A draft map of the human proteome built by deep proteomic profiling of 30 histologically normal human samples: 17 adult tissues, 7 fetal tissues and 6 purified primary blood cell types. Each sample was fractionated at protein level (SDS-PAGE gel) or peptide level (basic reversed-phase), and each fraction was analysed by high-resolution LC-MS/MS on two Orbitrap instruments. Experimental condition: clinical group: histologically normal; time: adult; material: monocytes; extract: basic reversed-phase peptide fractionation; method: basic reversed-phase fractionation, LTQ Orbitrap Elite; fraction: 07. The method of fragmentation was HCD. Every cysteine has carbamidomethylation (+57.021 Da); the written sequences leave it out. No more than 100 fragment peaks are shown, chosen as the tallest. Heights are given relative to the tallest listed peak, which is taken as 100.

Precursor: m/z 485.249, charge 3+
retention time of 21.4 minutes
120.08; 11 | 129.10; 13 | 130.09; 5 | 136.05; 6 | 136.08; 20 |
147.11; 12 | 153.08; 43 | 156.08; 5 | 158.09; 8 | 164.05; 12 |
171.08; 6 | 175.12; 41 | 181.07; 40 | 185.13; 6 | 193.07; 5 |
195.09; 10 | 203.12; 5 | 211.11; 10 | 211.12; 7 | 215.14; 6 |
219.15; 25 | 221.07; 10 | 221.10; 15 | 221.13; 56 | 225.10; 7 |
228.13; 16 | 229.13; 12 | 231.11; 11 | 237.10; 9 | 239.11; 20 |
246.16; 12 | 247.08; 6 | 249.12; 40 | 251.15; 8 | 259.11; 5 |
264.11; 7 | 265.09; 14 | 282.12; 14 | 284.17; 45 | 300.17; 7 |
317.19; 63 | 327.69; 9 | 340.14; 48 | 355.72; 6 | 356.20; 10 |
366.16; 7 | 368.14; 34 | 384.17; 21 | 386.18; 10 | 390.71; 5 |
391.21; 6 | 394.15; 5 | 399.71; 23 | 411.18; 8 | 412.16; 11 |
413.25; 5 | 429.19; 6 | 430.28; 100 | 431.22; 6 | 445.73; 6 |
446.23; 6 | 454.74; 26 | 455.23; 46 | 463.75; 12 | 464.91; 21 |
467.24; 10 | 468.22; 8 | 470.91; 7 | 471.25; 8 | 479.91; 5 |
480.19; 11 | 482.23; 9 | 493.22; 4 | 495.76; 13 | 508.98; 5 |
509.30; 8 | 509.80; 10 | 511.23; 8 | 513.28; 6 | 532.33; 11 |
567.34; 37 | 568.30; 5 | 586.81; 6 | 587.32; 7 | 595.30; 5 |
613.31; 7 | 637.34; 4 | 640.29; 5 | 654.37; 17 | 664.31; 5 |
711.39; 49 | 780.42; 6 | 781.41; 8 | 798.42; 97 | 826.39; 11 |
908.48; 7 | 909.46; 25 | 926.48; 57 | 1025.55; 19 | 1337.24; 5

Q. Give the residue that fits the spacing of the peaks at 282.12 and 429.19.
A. Gap of 147.07 observed, consistent with residue mass 147.07 for phenylalanine (F).

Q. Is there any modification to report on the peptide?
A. Yes, namely carbamylation on the N-terminus.

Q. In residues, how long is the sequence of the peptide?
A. A total of 13 residues.

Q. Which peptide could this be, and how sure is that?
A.
  (+43.01)-HTFVQSGSHLAAR - 0.99

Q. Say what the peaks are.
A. 175.12 [y1], 246.16 [y2], 317.19 [y3], 430.28 [y4], 567.34 [y5], 284.17 [y5²⁺], 654.37 [y6], 327.69 [y6²⁺], 711.39 [y7], 356.20 [y7²⁺], 798.42 [y8], 399.71 [y8²⁺], 926.48 [y9], 463.75 [y9²⁺], 1025.55 [y10], 513.28 [y10²⁺], 586.81 [y11²⁺], 637.34 [y12²⁺], 181.07 [b1], 282.12 [b2], 429.19 [b3], 158.09 [y1-NH3], 229.13 [y2-NH3], 300.17 [y3-NH3], 413.25 [y4-NH3], 780.42 [y8-H2O], 390.71 [y8-H2O²⁺], 909.46 [y9-NH3], 454.74 [y9-H2O²⁺], 455.23 [y9-NH3²⁺], 264.11 [b2-H2O], 411.18 [b3-H2O], 153.08 [a1], 185.13 [int LA], 221.13 [int TF-CO], 225.10 [int SH], 228.13 [int VQ], 231.11 [int TF-H2O], 249.12 [int TF], 251.15 [int HL], 120.08 [imm F], 587.32 [y11²⁺ isotope]